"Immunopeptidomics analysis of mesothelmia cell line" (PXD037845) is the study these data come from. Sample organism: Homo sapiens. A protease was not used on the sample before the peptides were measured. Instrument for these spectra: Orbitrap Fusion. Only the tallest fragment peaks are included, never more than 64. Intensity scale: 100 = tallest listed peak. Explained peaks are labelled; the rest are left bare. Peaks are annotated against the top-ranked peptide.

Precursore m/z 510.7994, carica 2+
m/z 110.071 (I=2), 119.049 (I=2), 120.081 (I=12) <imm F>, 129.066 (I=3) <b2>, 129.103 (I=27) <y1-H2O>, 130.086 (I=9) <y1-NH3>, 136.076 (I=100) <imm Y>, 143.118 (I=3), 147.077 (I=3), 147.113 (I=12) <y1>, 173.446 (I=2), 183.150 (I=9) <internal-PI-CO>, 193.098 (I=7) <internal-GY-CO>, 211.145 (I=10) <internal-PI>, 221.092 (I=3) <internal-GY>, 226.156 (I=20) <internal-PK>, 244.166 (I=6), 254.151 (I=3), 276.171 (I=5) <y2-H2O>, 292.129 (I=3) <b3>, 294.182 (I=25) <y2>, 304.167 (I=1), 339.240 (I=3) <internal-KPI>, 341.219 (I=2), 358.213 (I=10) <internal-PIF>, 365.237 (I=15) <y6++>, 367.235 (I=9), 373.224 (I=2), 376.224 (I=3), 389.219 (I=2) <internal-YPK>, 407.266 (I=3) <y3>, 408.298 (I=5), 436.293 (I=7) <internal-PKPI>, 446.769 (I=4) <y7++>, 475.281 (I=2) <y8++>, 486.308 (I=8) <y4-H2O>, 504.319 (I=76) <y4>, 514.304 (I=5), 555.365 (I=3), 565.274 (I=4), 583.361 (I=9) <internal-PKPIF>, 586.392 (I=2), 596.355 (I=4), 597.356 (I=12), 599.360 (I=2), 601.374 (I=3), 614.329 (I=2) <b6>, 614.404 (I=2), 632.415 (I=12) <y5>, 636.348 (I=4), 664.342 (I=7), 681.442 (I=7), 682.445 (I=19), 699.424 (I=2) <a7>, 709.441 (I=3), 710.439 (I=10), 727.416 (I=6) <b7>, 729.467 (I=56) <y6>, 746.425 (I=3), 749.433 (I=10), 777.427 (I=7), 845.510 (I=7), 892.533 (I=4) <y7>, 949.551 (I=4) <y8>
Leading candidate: AGYPKPIFK - 99%
Molecular formula: C51H77N11O11
Theoretical neutral mass: 1019.5804 Da
Matched intensity: 75%
Cleavages seen: 8 of 8
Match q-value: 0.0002
Taxon: Homo sapiens
Residues whose order the peaks leave open: none